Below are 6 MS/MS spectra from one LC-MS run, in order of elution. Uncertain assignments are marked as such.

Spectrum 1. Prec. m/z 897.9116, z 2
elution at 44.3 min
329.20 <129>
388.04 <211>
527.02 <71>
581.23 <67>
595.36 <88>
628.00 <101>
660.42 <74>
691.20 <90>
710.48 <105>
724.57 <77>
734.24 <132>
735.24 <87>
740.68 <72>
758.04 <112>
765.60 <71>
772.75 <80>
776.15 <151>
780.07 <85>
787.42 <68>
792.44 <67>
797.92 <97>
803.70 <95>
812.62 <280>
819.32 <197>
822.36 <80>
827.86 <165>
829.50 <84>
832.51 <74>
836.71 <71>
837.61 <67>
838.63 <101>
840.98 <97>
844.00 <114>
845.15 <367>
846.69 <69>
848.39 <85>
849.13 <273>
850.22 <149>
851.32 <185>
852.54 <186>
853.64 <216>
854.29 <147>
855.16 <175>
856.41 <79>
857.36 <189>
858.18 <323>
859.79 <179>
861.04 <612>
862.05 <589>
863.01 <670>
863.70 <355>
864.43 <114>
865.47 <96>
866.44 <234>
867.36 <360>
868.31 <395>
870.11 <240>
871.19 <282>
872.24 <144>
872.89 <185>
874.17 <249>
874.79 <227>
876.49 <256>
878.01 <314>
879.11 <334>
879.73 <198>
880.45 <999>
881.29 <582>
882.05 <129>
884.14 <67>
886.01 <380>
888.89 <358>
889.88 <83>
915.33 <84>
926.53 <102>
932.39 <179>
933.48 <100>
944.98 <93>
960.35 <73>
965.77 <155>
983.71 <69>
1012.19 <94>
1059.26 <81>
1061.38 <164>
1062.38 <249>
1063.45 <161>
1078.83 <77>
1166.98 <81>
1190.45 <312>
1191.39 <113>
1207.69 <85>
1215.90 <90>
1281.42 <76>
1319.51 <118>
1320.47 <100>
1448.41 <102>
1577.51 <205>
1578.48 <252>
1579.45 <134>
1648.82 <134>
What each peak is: 329.20 -> y(3)-H2O; 388.04 -> b(3)-H2O; 660.42 -> b(10) 2+; 691.20 -> b(5); 734.24 -> y(6); 819.32 -> b(6); 863.01 -> y(7); 888.89 -> prec-H2O 2+; 915.33 -> b(7)-NH3; 932.39 -> b(7); 933.48 -> b(7) 13C; 1061.38 -> b(8); 1190.45 -> b(9); 1191.39 -> b(9) 13C; 1319.51 -> b(10); 1320.47 -> b(10) 13C; 1448.41 -> b(11); 1577.51 -> b(12); 1578.48 -> b(12) 13C; 1648.82 -> b(13)
Putative peptide: [Carbamidomethyl]-NSFREQLEEEEEAK
Confidence in the match: doubtful, 25%
Other candidates: NSFRE[Carbamidomethyl]QLEEEEEAK - doubtful, 20%
The doubt is over which residue is modified.

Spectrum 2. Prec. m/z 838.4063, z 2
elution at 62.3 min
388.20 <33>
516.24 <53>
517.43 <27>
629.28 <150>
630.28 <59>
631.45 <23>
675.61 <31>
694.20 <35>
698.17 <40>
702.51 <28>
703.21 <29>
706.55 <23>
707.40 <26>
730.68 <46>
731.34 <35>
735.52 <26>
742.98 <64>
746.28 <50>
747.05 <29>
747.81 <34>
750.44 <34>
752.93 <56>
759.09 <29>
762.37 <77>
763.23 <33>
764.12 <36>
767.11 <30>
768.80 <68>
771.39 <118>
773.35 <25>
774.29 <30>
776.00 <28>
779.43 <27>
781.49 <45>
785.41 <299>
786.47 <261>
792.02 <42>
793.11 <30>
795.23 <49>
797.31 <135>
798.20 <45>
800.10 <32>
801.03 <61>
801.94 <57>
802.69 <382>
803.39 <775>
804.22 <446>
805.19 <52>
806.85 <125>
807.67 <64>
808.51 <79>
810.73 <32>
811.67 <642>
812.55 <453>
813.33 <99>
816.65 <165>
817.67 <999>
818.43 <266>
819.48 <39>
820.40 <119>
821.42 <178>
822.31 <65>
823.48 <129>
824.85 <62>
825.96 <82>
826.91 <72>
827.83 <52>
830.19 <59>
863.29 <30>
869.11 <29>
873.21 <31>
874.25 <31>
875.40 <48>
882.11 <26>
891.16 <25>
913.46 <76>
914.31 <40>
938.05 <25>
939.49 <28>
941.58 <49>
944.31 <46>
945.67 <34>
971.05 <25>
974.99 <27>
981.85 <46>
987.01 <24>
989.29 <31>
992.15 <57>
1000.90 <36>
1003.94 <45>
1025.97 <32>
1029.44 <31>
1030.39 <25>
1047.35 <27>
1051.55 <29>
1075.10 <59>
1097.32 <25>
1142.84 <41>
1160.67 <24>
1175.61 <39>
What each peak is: 388.20 -> y(3); 516.24 -> y(4); 629.28 -> y(5); 630.28 -> y(5) 13C; 785.41 -> y(7); 913.46 -> y(8); 914.31 -> y(8) 13C; 1029.44 -> b(10)-H2O; 1047.35 -> b(10); 1175.61 -> y(10)
Putative peptide: GDVNDN[Deamidated]FQGVLQNVR
Confidence in the match: doubtful, 30%
Other candidates: GDVN[Deamidated]DNFQGVLQNVR - doubtful, 10%
The doubt is over which residue is modified.

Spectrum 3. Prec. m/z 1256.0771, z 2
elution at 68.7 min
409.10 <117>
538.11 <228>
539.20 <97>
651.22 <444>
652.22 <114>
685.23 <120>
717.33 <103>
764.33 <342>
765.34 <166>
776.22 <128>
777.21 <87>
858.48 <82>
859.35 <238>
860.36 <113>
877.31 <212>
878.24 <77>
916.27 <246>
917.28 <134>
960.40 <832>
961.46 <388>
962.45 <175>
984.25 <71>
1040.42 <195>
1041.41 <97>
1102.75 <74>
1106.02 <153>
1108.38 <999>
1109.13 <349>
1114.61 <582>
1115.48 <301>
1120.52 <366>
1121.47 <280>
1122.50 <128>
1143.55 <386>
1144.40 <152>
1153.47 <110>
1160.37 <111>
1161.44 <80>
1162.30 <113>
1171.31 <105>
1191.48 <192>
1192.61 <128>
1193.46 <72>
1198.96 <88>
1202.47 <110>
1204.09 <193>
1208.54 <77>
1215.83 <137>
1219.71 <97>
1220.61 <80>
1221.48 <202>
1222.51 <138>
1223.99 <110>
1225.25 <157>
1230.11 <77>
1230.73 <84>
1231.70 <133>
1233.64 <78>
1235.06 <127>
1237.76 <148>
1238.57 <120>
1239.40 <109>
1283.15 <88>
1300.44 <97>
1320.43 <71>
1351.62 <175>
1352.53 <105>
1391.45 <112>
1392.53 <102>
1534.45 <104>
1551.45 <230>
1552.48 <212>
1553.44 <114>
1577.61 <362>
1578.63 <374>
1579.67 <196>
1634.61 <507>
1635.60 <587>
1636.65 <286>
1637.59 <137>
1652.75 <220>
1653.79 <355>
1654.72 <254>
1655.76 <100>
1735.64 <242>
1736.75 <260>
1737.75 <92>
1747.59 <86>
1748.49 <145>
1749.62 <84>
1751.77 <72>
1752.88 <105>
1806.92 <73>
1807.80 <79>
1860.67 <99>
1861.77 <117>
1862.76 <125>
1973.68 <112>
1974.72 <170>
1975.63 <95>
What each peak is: 409.10 -> y(3); 538.11 -> y(4); 539.20 -> y(4) 13C; 651.22 -> y(5); 652.22 -> y(5) 13C; 764.33 -> y(6); 765.34 -> y(6) 13C; 776.22 -> b(6); 859.35 -> b(7)-H2O or y(15)-H2O 2+; 877.31 -> b(7); 878.24 -> b(7) 13C; 916.27 -> b(8)-H2O; 917.28 -> b(8)-H2O 13C; 960.40 -> y(8); 961.46 -> y(8) 13C; 984.25 -> y(17) 2+; 1114.61 -> y(19) 2+; 1120.52 -> y(9); 1121.47 -> y(9) 13C; 1160.37 -> b(10); 1161.44 -> b(10) 13C; 1191.48 -> y(10); 1192.61 -> y(10) 13C; 1320.43 -> b(11); 1351.62 -> y(11); 1352.53 -> y(11) 13C; 1391.45 -> b(12); 1392.53 -> b(12) 13C; 1551.45 -> b(13); 1552.48 -> b(13) 13C; 1577.61 -> y(13); 1578.63 -> y(13) 13C; 1634.61 -> y(14); 1635.60 -> y(14) 13C; 1735.64 -> y(15); 1736.75 -> y(15) 13C; 1747.59 -> b(15); 1860.67 -> b(16); 1861.77 -> b(16) 13C; 1973.68 -> b(17)
Putative peptide: [Carbamidomethyl]-ILC[Carbamidomethyl]TC[Carbamidomethyl]ATGPEC[Carbamidomethyl]AC[Carbamidomethyl]PVLLEYAR
Confidence in the match: leaning, 70%

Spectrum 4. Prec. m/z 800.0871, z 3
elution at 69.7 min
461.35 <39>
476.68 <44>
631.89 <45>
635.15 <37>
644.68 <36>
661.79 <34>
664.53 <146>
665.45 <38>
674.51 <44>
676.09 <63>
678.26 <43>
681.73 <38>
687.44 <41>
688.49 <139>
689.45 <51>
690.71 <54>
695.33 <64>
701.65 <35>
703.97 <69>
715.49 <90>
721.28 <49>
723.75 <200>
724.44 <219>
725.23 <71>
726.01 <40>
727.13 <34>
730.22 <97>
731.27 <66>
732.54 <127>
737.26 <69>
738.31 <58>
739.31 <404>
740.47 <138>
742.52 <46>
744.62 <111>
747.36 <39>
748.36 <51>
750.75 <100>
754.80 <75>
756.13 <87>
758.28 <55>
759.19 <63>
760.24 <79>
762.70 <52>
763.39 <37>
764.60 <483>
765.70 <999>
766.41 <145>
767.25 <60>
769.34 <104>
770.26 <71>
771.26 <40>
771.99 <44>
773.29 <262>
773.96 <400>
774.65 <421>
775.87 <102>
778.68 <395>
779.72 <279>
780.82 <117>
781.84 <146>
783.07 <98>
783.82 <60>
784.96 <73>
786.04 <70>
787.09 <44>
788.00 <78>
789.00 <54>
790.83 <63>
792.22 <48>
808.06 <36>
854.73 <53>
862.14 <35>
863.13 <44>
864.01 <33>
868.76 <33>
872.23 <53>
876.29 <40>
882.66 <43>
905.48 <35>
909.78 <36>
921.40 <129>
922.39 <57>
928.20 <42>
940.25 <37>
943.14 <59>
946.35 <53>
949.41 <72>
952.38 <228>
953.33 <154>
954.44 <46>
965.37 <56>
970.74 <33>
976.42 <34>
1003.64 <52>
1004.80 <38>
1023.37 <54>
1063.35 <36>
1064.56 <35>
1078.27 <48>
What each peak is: 688.49 -> b(12) 2+; 695.33 -> b(6); 723.75 -> b(13) 2+; 739.31 -> y(13) 2+; 921.40 -> b(8); 922.39 -> b(8) 13C; 952.38 -> y(8); 953.33 -> y(8) 13C
Putative peptide: [Carbamidomethyl]-GRPVPMLIPDELAPTYSLDTR
Confidence in the match: doubtful, 35%

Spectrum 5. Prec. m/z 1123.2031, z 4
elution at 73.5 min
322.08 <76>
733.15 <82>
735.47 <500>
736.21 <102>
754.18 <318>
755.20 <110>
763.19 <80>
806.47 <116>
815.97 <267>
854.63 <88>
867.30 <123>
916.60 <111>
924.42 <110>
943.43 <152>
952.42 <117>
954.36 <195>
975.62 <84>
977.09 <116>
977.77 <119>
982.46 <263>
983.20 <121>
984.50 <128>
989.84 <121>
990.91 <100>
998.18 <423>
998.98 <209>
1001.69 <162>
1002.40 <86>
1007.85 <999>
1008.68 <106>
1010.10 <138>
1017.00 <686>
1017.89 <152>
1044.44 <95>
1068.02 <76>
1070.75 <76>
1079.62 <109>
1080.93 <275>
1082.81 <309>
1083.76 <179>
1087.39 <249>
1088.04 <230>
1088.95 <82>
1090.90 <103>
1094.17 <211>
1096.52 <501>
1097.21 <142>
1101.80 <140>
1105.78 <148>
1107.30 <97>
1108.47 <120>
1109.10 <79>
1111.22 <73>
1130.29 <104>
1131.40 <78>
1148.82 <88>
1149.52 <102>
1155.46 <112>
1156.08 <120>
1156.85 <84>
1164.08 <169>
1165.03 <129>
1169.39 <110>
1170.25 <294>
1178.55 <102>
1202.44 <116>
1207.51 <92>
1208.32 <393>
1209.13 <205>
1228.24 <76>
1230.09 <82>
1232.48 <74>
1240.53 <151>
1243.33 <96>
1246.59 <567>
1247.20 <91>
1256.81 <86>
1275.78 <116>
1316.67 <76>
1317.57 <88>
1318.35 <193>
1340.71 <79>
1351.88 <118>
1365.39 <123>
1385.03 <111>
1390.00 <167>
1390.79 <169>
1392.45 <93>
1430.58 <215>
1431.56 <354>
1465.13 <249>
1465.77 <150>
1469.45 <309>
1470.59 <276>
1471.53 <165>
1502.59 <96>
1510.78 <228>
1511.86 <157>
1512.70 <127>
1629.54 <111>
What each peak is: 322.08 -> y(2); 754.18 -> y(6); 755.20 -> y(6) 13C; 806.47 -> b(15) 2+; 815.97 -> y(13) 2+; 867.30 -> y(7); 982.46 -> y(8); 989.84 -> b(18) 2+; 1007.85 -> b(27) 3+; 1082.81 -> b(29) 3+; 1096.52 -> b(20) 2+; 1202.44 -> b(22) 2+; 1246.59 -> b(33) 3+; 1256.81 -> y(21) 2+; 1316.67 -> b(24) 2+; 1430.58 -> b(26) 2+; 1510.78 -> b(27) 2+
Putative peptide: DSDGDGRGDAC[Carbamidomethyl]KDDFDHDNVPDIDDIC[Carbamidomethyl]PEN[Deamidated]FDISETDFR
Confidence in the match: tentative, 50%
Other candidates: DSDGDGRGDAC[Carbamidomethyl]KDDFDHDNVPDIDDIC[Carbamidomethyl]PENFDISETDFR at M+1 - doubtful, 30%
The extra dalton could be deamidation or an isotope peak.

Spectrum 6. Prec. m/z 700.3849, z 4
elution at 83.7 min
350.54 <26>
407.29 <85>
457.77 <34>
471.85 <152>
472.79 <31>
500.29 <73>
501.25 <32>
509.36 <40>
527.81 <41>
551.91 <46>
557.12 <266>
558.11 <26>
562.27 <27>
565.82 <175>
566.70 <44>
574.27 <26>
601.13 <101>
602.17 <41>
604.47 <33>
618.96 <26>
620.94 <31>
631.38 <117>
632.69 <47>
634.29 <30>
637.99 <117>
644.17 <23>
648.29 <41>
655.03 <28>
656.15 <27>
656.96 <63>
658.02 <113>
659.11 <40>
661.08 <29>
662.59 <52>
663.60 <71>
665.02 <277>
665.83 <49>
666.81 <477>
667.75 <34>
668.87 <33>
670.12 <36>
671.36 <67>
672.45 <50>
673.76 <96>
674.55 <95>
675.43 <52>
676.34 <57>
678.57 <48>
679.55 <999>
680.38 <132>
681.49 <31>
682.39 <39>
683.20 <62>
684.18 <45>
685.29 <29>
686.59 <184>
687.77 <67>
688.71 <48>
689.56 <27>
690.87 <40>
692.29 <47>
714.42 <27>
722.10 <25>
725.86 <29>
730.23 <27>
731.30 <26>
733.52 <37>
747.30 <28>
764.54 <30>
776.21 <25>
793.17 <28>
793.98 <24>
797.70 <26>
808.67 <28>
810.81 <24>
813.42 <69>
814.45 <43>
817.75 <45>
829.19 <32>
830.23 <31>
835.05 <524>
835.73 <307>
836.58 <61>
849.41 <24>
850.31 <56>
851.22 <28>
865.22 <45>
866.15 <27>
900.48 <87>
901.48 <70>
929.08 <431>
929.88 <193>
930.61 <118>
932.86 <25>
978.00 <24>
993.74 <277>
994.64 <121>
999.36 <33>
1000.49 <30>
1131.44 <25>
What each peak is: no ion series assigned
Putative peptide: not identified

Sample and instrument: Proteolysis: trypsin. The fragmentation method was CID. Fragments were measured at unit resolution, so match them within 0.5 m/z.